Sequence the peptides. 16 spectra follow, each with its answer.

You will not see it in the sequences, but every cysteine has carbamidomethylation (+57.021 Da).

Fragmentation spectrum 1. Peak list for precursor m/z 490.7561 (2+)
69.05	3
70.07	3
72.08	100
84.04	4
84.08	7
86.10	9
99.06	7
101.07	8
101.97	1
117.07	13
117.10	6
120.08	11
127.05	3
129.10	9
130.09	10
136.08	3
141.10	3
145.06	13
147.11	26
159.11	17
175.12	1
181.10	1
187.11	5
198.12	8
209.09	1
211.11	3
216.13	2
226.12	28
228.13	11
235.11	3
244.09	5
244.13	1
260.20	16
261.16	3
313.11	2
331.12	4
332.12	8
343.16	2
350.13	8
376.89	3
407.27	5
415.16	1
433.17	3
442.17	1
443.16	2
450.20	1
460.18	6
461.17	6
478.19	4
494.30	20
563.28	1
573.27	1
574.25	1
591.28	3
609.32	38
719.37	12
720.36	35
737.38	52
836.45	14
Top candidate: GSVQDSFIK
Certainty: firm
Modified residues: none; Chemical formula: C43H69N11O15; Precursor error: +0.2 ppm; Intensity explained: 87%; Backbone bonds with an ion: 7 of 8; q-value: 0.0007; Order not shown by the fragments: G1-S2
Assigned peaks: 147.11 -> y1, 260.20 -> y2, 407.27 -> y3, 494.30 -> y4, 609.32 -> y5, 737.38 -> y6, 836.45 -> y7, 145.06 -> b2, 574.25 -> b6, 129.10 -> y1-18, 130.09 -> y1-17, 719.37 -> y6-18, 720.36 -> y6-17, 127.05 -> b2-18, 226.12 -> b3-18, 117.07 -> a2, 216.13 -> a3, 159.11 -> internal-SV-28, 187.11 -> internal-SV, 228.13 -> internal-VQ, 235.11 -> internal-SF, 244.09 -> internal-QD, 313.11 -> internal-QDS-18, 331.12 -> internal-QDS, 332.12 -> internal-DSF-18, 350.13 -> internal-DSF, 478.19 -> internal-QDSF, 72.08 -> imm V, 84.04 -> imm Q-17, 84.08 -> imm K-17, 86.10 -> imm L/I, 101.07 -> imm Q, 120.08 -> imm F

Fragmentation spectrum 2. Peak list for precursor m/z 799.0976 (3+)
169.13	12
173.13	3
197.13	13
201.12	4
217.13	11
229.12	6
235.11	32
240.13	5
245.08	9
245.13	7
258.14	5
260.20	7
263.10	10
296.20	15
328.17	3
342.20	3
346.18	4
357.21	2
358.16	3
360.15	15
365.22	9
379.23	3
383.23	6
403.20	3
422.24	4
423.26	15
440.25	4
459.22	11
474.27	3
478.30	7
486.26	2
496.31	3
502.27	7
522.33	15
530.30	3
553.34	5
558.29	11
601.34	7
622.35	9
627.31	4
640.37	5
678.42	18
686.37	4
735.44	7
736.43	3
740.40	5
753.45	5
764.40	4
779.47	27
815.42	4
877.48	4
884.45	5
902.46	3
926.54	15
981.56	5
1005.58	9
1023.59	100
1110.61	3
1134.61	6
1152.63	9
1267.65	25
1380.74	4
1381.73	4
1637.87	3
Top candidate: DFPVVSIGSLLDEPFTGVVYLK
Certainty: firm
Modified residues: none; Chemical formula: C114H175N23O33; Precursor error: -0.5 ppm; Intensity explained: 83%; Backbone bonds with an ion: 16 of 21; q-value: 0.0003; Order not shown by the fragments: D1-F2, S6-I7, G8-S9, G17-V18, L21-K22
Assigned peaks: 260.20 -> y2, 423.26 -> y3, 522.33 -> y4, 678.42 -> y6, 779.47 -> y7, 926.54 -> y8, 1023.59 -> y9, 1152.63 -> y10, 1267.65 -> y11, 1380.74 -> y12, 1637.87 -> y15, 263.10 -> b2, 360.15 -> b3, 459.22 -> b4, 558.29 -> b5, 902.46 -> b9, 1005.58 -> y9-18, 1134.61 -> y10-18, 627.31 -> b6-18, 740.40 -> b7-18, 884.45 -> b9-18, 1110.61 -> b11-18, 235.11 -> a2, 169.13 -> internal-PV-28, 173.13 -> internal-SI-28, 197.13 -> internal-PV, 201.12 -> internal-SI, 217.13 -> internal-FP-28, 229.12 -> internal-LD, 240.13 -> internal-SIG-18, 245.08 -> internal-DE, 245.13 -> internal-FP, 258.14 -> internal-SIG, 296.20 -> internal-PVV, 328.17 -> internal-PFT-18, 342.20 -> internal-LLD, 346.18 -> internal-PFT, 357.21 -> internal-VSIG, 358.16 -> internal-LDE, 383.23 -> internal-PVVS, 403.20 -> internal-PFTG, 496.31 -> internal-PVVSI, 553.34 -> internal-PVVSIG, 601.34 -> internal-PFTGVV

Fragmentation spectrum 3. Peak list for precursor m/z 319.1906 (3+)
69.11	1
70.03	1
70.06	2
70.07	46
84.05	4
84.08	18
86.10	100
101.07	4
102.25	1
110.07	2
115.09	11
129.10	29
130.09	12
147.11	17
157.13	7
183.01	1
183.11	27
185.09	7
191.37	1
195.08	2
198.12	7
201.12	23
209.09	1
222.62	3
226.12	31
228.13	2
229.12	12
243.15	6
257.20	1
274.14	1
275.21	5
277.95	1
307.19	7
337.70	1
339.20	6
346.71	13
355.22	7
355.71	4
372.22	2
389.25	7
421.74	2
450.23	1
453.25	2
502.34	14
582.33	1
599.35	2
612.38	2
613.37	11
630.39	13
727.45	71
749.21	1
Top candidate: LDPQLNKK
Certainty: firm
Modified residues: none; Chemical formula: C42H74N12O13; Precursor error: +0.1 ppm; Intensity explained: 82%; Backbone bonds with an ion: 7 of 7; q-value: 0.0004; Order not shown by the fragments: none
Assigned peaks: 147.11 -> y1, 275.21 -> y2, 389.25 -> y3, 502.34 -> y4, 630.39 -> y5, 727.45 -> y6, 421.74 -> y7^2, 229.12 -> b2, 129.10 -> y1-18, 130.09 -> y1-17, 257.20 -> y2-18, 372.22 -> y3-17, 613.37 -> y5-17, 307.19 -> y5-17^2, 355.71 -> y6-17^2, 201.12 -> a2, 198.12 -> internal-PQ-28, 226.12 -> internal-PQ, 228.13 -> internal-LN, 243.15 -> internal-NK, 339.20 -> internal-PQL, 453.25 -> internal-PQLN, 70.07 -> imm P, 84.05 -> imm Q-17, 84.08 -> imm K-17, 86.10 -> imm L/I, 101.07 -> imm Q

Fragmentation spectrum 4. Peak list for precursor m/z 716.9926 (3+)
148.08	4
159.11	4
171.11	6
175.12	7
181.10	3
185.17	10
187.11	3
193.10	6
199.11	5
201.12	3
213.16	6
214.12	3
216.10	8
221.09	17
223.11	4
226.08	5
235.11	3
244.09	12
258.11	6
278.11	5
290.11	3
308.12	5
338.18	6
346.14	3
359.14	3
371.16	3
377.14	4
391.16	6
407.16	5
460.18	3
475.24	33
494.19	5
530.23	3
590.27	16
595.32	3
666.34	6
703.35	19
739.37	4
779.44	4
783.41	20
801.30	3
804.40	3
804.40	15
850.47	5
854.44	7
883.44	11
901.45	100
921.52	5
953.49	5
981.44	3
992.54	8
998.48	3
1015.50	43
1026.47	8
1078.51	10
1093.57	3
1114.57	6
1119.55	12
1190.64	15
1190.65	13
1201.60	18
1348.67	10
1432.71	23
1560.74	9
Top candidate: YGSSYNEFSVNPTLDHYR
Certainty: firm
Modified residues: none; Chemical formula: C96H133N25O32; Precursor error: +0.5 ppm; Intensity explained: 64%; Backbone bonds with an ion: 13 of 17; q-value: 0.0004; Order not shown by the fragments: Y1-G2, S4-E7
Assigned peaks: 175.12 -> y1, 338.18 -> y2, 475.24 -> y3, 590.27 -> y4, 703.35 -> y5, 804.40 -> y6, 901.45 -> y7, 1015.50 -> y8, 1114.57 -> y9, 1201.60 -> y10, 1348.67 -> y11, 221.09 -> b2, 308.12 -> b3, 801.30 -> b7, 883.44 -> y7-18, 998.48 -> y8-17, 290.11 -> b3-18, 377.14 -> b4-18, 193.10 -> a2, 159.11 -> internal-SV-28, 171.11 -> internal-PT-28, 181.10 -> internal-PT-18, 187.11 -> internal-SV, 199.11 -> internal-PT, 214.12 -> internal-VN, 216.10 -> internal-NE-28, 226.08 -> internal-NE-18, 235.11 -> internal-FS, 244.09 -> internal-NE, 278.11 -> internal-YN, 407.16 -> internal-YNE, 494.19 -> internal-SYNE

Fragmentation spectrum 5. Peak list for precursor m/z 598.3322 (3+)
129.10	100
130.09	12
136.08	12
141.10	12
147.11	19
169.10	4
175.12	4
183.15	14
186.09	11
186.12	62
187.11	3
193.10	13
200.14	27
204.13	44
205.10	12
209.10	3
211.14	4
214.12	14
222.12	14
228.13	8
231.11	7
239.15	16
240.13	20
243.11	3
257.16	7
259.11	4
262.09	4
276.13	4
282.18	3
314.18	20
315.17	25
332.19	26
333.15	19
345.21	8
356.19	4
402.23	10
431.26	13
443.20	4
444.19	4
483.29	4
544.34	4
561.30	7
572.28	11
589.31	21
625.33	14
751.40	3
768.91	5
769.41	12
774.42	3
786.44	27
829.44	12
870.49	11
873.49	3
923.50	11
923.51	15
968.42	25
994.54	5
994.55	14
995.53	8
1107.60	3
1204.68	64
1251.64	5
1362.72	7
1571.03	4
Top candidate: KQFGQPIAHNQLVQGK
Certainty: firm
Modified residues: none; Chemical formula: C80H129N25O22; Precursor error: +0.2 ppm; Intensity explained: 78%; Backbone bonds with an ion: 11 of 15; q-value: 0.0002; Order not shown by the fragments: K1-Q2, F3-Q5, P6-I7
Assigned peaks: 147.11 -> y1, 204.13 -> y2, 332.19 -> y3, 431.26 -> y4, 544.34 -> y5, 786.44 -> y7, 923.50 -> y8, 994.54 -> y9, 1204.68 -> y11, 768.91 -> y14^2, 257.16 -> b2, 589.31 -> b5, 870.49 -> b8, 561.30 -> b10^2, 625.33 -> b11^2, 1362.72 -> b12, 129.10 -> y1-18, 130.09 -> y1-17, 186.12 -> y2-18, 187.11 -> y2-17, 314.18 -> y3-18, 315.17 -> y3-17, 769.41 -> y7-17, 239.15 -> b2-18, 240.13 -> b2-17, 222.12 -> b4-18^2, 572.28 -> b5-17, 183.15 -> internal-PI-28, 186.09 -> internal-GQ, 200.14 -> internal-VQ-28, 205.10 -> internal-FG, 209.10 -> internal-AH, 211.14 -> internal-PI, 228.13 -> internal-VQ, 243.11 -> internal-NQ, 276.13 -> internal-QF, 282.18 -> internal-PIA, 333.15 -> internal-QFG, 356.19 -> internal-NQL

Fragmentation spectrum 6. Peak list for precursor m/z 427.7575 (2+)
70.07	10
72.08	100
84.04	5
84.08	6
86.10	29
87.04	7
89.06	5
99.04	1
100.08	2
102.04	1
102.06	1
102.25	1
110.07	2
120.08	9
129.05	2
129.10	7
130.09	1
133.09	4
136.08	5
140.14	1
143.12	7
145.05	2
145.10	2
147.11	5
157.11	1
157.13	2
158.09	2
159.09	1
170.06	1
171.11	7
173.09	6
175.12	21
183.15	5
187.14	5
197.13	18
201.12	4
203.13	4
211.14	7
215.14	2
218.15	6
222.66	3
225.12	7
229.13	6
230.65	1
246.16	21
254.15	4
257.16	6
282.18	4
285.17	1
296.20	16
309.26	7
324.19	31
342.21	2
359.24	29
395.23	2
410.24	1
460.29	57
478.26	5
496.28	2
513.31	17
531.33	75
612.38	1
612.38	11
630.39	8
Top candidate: (-17.03)-QLVATLAR
Certainty: firm
Modified residues: cyclisation to pyroglutamate on the N-terminus; Chemical formula: C38H67N11O11; Precursor error: -2.0 ppm; Intensity explained: 80%; Backbone bonds with an ion: 6 of 7; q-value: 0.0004; Order not shown by the fragments: Q1-L2
Assigned peaks: 175.12 -> y1, 246.16 -> y2, 359.24 -> y3, 460.29 -> y4, 531.33 -> y5, 630.39 -> y6, 225.12 -> b2, 324.19 -> b3, 395.23 -> b4, 496.28 -> b5, 157.11 -> y1-18, 158.09 -> y1-17, 229.13 -> y2-17, 342.21 -> y3-17, 513.31 -> y5-18, 257.16 -> y5-18^2, 612.38 -> y6-18, 478.26 -> b5-18, 84.04 -> a1, 197.13 -> a2, 296.20 -> a3, 143.12 -> internal-VA-28, 145.10 -> internal-AT-28, 171.11 -> internal-VA, 173.09 -> internal-AT, 187.14 -> internal-TL-28, 215.14 -> internal-TL, 72.08 -> imm V, 86.10 -> imm L/I

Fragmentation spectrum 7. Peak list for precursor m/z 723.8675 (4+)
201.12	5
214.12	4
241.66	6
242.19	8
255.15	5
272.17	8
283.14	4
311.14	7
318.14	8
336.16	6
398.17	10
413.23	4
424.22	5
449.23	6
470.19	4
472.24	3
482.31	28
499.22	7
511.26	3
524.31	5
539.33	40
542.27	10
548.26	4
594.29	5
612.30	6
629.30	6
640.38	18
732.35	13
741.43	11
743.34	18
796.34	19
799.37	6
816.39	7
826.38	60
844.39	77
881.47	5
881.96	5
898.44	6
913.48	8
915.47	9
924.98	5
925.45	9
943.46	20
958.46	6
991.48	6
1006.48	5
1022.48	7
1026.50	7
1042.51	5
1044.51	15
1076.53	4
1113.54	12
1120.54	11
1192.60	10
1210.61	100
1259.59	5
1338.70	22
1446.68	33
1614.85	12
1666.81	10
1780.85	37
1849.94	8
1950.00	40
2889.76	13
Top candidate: RQQESNTVTSFYLKPAEGDTTGPLPR
Certainty: firm
Modified residues: none; Chemical formula: C125H198N36O43; Precursor error: -0.2 ppm; Intensity explained: 73%; Backbone bonds with an ion: 18 of 25; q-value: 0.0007; Order not shown by the fragments: R1-Q3, Y12-L13, P15-A16, G18-D19, P23-L24, P25-R26
Assigned peaks: 272.17 -> y2, 482.31 -> y4, 241.66 -> y4^2, 539.33 -> y5, 640.38 -> y6, 741.43 -> y7, 913.48 -> y9, 1042.51 -> y10, 1210.61 -> y12, 1338.70 -> y13, 1614.85 -> y15, 881.47 -> y16^2, 924.98 -> y17^2, 1950.00 -> y18, 413.23 -> b3, 542.27 -> b4, 629.30 -> b5, 743.34 -> b6, 844.39 -> b7, 943.46 -> b8, 472.24 -> b8^2, 1044.51 -> b9, 1076.53 -> b19^2, 255.15 -> y2-17, 1192.60 -> y12-18, 826.38 -> b7-18, 925.45 -> b8-18, 1026.50 -> b9-18, 816.39 -> a7, 915.47 -> a8, 201.12 -> internal-TV, 242.19 -> internal-LK, 283.14 -> internal-FY-28, 311.14 -> internal-FY, 318.14 -> internal-TSF-18, 336.16 -> internal-TSF, 398.17 -> internal-SFY, 424.22 -> internal-FYL, 470.19 -> internal-PAEGD, 499.22 -> internal-TSFY, 511.26 -> internal-SFYL

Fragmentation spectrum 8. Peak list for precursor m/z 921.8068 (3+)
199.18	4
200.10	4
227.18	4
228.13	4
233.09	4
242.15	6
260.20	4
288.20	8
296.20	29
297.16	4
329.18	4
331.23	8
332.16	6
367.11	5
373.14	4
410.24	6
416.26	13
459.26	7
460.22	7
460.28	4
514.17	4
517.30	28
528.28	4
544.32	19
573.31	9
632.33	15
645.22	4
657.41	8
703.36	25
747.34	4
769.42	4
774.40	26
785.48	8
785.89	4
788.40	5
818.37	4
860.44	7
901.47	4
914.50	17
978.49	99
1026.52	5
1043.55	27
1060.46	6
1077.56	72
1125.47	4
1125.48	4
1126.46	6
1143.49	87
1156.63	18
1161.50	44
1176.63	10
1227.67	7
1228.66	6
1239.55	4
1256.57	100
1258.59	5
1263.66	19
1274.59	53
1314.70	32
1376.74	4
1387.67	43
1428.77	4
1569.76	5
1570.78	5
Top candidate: IGGTTSNQDDATILLSVVGFAADGEALK
Certainty: firm
Modified residues: none; Chemical formula: C119H195N31O44; Precursor error: +0.4 ppm; Intensity explained: 67%; Backbone bonds with an ion: 17 of 27; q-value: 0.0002; Order not shown by the fragments: I1-G3, T5-A11, G19-F20, L27-K28
Assigned peaks: 260.20 -> y2, 331.23 -> y3, 460.28 -> y4, 517.30 -> y5, 632.33 -> y6, 703.36 -> y7, 774.40 -> y8, 978.49 -> y10, 1077.56 -> y11, 1176.63 -> y12, 1263.66 -> y13, 1376.74 -> y14, 228.13 -> b3, 329.18 -> b4, 1060.46 -> b11, 1161.50 -> b12, 1274.59 -> b13, 1387.67 -> b14, 1143.49 -> b12-18, 1256.57 -> b13-18, 199.18 -> internal-IL-28, 227.18 -> internal-IL, 373.14 -> internal-ADGE

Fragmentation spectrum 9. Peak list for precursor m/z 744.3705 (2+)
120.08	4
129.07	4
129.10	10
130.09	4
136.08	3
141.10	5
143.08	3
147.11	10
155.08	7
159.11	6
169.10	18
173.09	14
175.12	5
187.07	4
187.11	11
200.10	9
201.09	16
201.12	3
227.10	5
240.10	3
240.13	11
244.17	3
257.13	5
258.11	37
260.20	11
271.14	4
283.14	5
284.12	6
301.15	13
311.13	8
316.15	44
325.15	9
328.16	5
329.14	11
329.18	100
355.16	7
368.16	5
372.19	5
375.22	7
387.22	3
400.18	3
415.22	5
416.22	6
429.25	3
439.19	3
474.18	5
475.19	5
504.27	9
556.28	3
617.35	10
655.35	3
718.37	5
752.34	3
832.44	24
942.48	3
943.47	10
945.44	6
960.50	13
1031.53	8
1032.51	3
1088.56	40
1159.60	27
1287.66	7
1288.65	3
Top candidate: AEGAAGAQSQLEDLK
Certainty: firm
Modified residues: none; Chemical formula: C61H102N18O25; Precursor error: +0.1 ppm; Intensity explained: 68%; Backbone bonds with an ion: 12 of 14; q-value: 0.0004; Order not shown by the fragments: A1-E2, S9-Q10
Assigned peaks: 147.11 -> y1, 260.20 -> y2, 375.22 -> y3, 504.27 -> y4, 617.35 -> y5, 832.44 -> y7, 960.50 -> y8, 1031.53 -> y9, 1088.56 -> y10, 1159.60 -> y11, 1287.66 -> y13, 201.09 -> b2, 258.11 -> b3, 329.14 -> b4, 400.18 -> b5, 129.10 -> y1-18, 130.09 -> y1-17, 942.48 -> y8-18, 943.47 -> y8-17, 240.10 -> b3-18, 311.13 -> b4-18, 439.19 -> b6-18, 173.09 -> a2, 301.15 -> a4, 372.19 -> a5, 129.07 -> internal-GA, 143.08 -> internal-AA, 187.07 -> internal-EG, 200.10 -> internal-AQ, 257.13 -> internal-GAQ, 271.14 -> internal-AAGA, 328.16 -> internal-AGAQ, 329.18 -> internal-SQL

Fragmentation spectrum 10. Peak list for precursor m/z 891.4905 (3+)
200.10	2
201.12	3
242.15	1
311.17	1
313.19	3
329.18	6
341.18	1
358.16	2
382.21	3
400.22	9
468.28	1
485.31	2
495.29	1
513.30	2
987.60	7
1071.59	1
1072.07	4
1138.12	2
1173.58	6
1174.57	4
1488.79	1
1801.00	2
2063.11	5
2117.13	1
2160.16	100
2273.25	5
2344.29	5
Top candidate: SLQALPPLVLRPVDTPGNNPAEFAR
Certainty: good
Modified residues: none; Chemical formula: C120H194N34O35; Precursor error: +1.9 ppm; Intensity explained: 84%; Backbone bonds with an ion: 5 of 24; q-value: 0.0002; Order not shown by the fragments: S1-L2, P7-R25
Assigned peaks: 2063.11 -> y19, 2160.16 -> y20, 2273.25 -> y21, 2344.29 -> y22, 201.12 -> b2, 329.18 -> b3, 400.22 -> b4, 513.30 -> b5, 1072.07 -> y20-17^2, 311.17 -> b3-18, 382.21 -> b4-18, 495.29 -> b5-18, 485.31 -> a5, 200.10 -> internal-QA, 242.15 -> internal-LQ, 313.19 -> internal-LQA

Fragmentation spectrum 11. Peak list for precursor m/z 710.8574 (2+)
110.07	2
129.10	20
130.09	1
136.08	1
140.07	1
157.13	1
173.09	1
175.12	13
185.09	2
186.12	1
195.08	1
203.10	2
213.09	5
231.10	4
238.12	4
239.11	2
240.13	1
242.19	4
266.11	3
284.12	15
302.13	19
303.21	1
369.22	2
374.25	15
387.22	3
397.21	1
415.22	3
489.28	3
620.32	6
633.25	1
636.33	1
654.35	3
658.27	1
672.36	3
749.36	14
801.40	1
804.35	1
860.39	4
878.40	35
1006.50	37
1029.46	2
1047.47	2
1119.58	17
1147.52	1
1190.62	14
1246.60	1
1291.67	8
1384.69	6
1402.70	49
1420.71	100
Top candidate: ETALKEEMDAKR
Certainty: firm
Modified residues: none; Chemical formula: C58H101N17O22S; Precursor error: -1.8 ppm; Intensity explained: 76%; Backbone bonds with an ion: 11 of 11; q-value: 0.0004; Order not shown by the fragments: none
Assigned peaks: 175.12 -> y1, 303.21 -> y2, 374.25 -> y3, 489.28 -> y4, 620.32 -> y5, 749.36 -> y6, 878.40 -> y7, 1006.50 -> y8, 1119.58 -> y9, 1190.62 -> y10, 1291.67 -> y11, 231.10 -> b2, 302.13 -> b3, 415.22 -> b4, 672.36 -> b6, 801.40 -> b7, 1047.47 -> b9, 1246.60 -> b11, 860.39 -> y7-18, 213.09 -> b2-18, 284.12 -> b3-18, 397.21 -> b4-18, 654.35 -> b6-18, 1029.46 -> b9-18, 203.10 -> a2, 387.22 -> a4, 1420.71 -> precursor, 173.09 -> internal-TA, 242.19 -> internal-LK

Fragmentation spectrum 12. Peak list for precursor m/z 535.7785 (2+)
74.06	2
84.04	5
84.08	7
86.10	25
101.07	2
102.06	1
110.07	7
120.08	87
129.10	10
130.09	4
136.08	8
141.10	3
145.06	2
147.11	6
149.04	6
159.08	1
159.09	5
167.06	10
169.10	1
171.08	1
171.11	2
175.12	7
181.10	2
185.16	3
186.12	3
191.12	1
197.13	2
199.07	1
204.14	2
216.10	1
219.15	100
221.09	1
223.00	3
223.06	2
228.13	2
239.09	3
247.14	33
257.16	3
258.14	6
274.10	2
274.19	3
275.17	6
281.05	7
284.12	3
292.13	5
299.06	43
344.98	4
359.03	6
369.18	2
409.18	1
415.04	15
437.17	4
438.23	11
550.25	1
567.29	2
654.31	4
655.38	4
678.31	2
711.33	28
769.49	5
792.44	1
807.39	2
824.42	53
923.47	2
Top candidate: FVLGSEYQK
Certainty: firm
Modified residues: none; Chemical formula: C50H75N11O15; Precursor error: -1.8 ppm; Intensity explained: 71%; Backbone bonds with an ion: 6 of 8; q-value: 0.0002; Order not shown by the fragments: F1-V2, S5-E6
Assigned peaks: 147.11 -> y1, 275.17 -> y2, 438.23 -> y3, 654.31 -> y5, 711.33 -> y6, 824.42 -> y7, 247.14 -> b2, 129.10 -> y1-18, 130.09 -> y1-17, 257.16 -> y2-18, 258.14 -> y2-17, 550.25 -> y4-17, 807.39 -> y7-17, 219.15 -> a2, 145.06 -> internal-GS, 171.11 -> internal-LG, 274.10 -> internal-GSE, 292.13 -> internal-YQ, 437.17 -> internal-GSEY, 84.04 -> imm E-18, 84.08 -> imm K-17, 86.10 -> imm L/I, 101.07 -> imm Q, 102.06 -> imm E, 120.08 -> imm F, 136.08 -> imm Y

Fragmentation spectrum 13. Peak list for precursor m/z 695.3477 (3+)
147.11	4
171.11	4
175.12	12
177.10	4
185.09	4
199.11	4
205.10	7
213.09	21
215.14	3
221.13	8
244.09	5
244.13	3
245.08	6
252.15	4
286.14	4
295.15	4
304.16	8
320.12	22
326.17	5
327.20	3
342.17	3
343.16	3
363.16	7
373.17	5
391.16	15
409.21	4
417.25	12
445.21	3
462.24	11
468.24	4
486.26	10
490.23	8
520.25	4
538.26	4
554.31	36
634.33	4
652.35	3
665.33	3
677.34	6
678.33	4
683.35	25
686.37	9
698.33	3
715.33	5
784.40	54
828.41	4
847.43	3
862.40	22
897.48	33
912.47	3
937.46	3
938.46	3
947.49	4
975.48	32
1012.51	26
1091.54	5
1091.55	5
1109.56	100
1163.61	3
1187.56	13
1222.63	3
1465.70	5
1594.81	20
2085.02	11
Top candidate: FGDAVKDELPDLTEHIER
Certainty: firm
Modified residues: none; Chemical formula: C91H142N24O32; Precursor error: -0.4 ppm; Intensity explained: 83%; Backbone bonds with an ion: 14 of 17; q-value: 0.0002; Order not shown by the fragments: F1-G2, K6-E8
Assigned peaks: 175.12 -> y1, 304.16 -> y2, 417.25 -> y3, 554.31 -> y4, 683.35 -> y5, 342.17 -> y5^2, 784.40 -> y6, 897.48 -> y7, 1012.51 -> y8, 1109.56 -> y9, 1222.63 -> y10, 1594.81 -> y13, 847.43 -> y14^2, 205.10 -> b2, 320.12 -> b3, 391.16 -> b4, 490.23 -> b5, 862.40 -> b8, 975.48 -> b9, 1187.56 -> b11, 665.33 -> y5-18, 1091.55 -> y9-18, 715.33 -> b7-18, 177.10 -> a2, 363.16 -> a4, 462.24 -> a5, 947.49 -> a9, 171.11 -> internal-AV, 185.09 -> internal-PD-28, 213.09 -> internal-PD, 215.14 -> internal-LT, 244.09 -> internal-GDA, 244.13 -> internal-KD, 245.08 -> internal-DE, 286.14 -> internal-DAV, 326.17 -> internal-LPD, 343.16 -> internal-GDAV, 486.26 -> internal-KDEL

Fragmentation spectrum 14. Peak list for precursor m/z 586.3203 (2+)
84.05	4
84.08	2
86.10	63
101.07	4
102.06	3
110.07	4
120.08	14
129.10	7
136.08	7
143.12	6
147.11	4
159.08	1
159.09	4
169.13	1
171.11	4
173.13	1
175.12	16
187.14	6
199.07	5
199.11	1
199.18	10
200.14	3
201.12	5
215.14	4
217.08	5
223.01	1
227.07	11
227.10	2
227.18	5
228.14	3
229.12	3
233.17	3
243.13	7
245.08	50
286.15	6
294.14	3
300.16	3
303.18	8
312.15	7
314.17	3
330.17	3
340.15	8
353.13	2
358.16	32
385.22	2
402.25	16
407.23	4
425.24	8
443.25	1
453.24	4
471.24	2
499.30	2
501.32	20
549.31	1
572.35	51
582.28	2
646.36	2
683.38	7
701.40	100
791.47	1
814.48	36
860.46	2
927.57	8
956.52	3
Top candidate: EDLIEAVVQR
Certainty: firm
Modified residues: none; Chemical formula: C50H86N14O18; Precursor error: +1.4 ppm; Intensity explained: 84%; Backbone bonds with an ion: 8 of 9; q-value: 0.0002; Order not shown by the fragments: E1-D2
Assigned peaks: 175.12 -> y1, 303.18 -> y2, 402.25 -> y3, 501.32 -> y4, 572.35 -> y5, 701.40 -> y6, 814.48 -> y7, 927.57 -> y8, 245.08 -> b2, 358.16 -> b3, 471.24 -> b4, 286.15 -> y2-17, 385.22 -> y3-17, 683.38 -> y6-18, 227.07 -> b2-18, 340.15 -> b3-18, 453.24 -> b4-18, 582.28 -> b5-18, 102.06 -> a1, 217.08 -> a2, 330.17 -> a3, 443.25 -> a4, 143.12 -> internal-AV-28, 171.11 -> internal-AV, 199.18 -> internal-LI-28, 200.14 -> internal-VQ-28, 201.12 -> internal-DL-28, 215.14 -> internal-IE-28, 227.18 -> internal-LI, 228.14 -> internal-VQ, 229.12 -> internal-DL, 243.13 -> internal-IE, 300.16 -> internal-EAV, 314.17 -> internal-IEA, 84.05 -> imm E-18, 86.10 -> imm L/I, 101.07 -> imm Q

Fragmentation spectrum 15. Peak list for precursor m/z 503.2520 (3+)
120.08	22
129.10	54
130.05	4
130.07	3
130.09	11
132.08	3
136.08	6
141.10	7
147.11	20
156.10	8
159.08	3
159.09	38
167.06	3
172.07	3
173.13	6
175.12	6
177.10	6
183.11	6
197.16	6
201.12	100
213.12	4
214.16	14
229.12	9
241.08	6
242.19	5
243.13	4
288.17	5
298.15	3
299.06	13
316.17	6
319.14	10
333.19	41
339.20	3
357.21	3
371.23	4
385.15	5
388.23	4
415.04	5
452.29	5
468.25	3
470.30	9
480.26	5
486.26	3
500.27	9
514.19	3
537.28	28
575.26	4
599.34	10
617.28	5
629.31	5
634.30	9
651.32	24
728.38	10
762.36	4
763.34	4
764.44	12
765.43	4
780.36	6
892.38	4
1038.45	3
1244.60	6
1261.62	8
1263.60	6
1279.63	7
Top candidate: DIKIEEENGFWK
Certainty: firm
Modified residues: none; Chemical formula: C69H102N16O22; Precursor error: -0.9 ppm; Intensity explained: 73%; Backbone bonds with an ion: 10 of 11; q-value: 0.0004; Order not shown by the fragments: D1-I2
Assigned peaks: 147.11 -> y1, 333.19 -> y2, 480.26 -> y3, 537.28 -> y4, 651.32 -> y5, 780.36 -> y6, 1038.45 -> y8, 1279.63 -> y10, 229.12 -> b2, 357.21 -> b3, 470.30 -> b4, 599.34 -> b5, 728.38 -> b6, 129.10 -> y1-18, 130.09 -> y1-17, 316.17 -> y2-17, 634.30 -> y5-17, 762.36 -> y6-18, 763.34 -> y6-17, 892.38 -> y7-17, 1261.62 -> y10-18, 339.20 -> b3-18, 452.29 -> b4-18, 201.12 -> a2, 172.07 -> internal-NG, 242.19 -> internal-IK, 243.13 -> internal-IE, 319.14 -> internal-NGF, 371.23 -> internal-KIE, 500.27 -> internal-KIEE, 120.08 -> imm F, 159.09 -> imm W

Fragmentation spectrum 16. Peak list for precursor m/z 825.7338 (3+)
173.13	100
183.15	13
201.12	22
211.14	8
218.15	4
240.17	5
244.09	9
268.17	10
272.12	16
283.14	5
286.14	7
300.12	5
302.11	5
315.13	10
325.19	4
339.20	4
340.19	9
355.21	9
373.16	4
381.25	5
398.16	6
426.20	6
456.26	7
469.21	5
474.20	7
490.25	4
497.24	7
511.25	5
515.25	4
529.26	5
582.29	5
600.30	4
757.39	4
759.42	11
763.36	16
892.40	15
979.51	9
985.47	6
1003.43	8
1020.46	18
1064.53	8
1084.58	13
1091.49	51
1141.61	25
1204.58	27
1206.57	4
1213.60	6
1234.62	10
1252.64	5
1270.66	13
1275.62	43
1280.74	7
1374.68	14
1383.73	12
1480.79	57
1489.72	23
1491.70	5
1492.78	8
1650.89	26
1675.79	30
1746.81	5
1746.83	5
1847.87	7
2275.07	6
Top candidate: TVGDAALTAWDVALAQECFTHAK
Certainty: firm
Modified residues: only the fixed ones; Chemical formula: C109H167N29O35S; Precursor error: -4.2 ppm; Intensity explained: 57%; Backbone bonds with an ion: 15 of 22; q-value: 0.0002; Order not shown by the fragments: T1-V2, G3-L7, C18-F19, A22-K23
Assigned peaks: 218.15 -> y2, 355.21 -> y3, 456.26 -> y4, 763.36 -> y6, 892.40 -> y7, 1020.46 -> y8, 1091.49 -> y9, 1204.58 -> y10, 1275.62 -> y11, 1374.68 -> y12, 1489.72 -> y13, 1675.79 -> y14, 1746.83 -> y15, 1847.87 -> y16, 2275.07 -> y21, 201.12 -> b2, 1003.43 -> y8-17, 426.20 -> b5-18, 497.24 -> b6-18, 173.13 -> a2, 244.09 -> internal-GDA, 272.12 -> internal-VGD, 302.11 -> internal-WD, 315.13 -> internal-GDAA, 474.20 -> internal-TAWD

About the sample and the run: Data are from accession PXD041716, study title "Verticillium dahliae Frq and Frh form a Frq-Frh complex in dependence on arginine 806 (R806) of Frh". The sample under study is from Verticillium dahliae JR2. The digestion used trypsin. Data acquired on Q Exactive HF. Note that fragments of known charge are reported as if singly charged.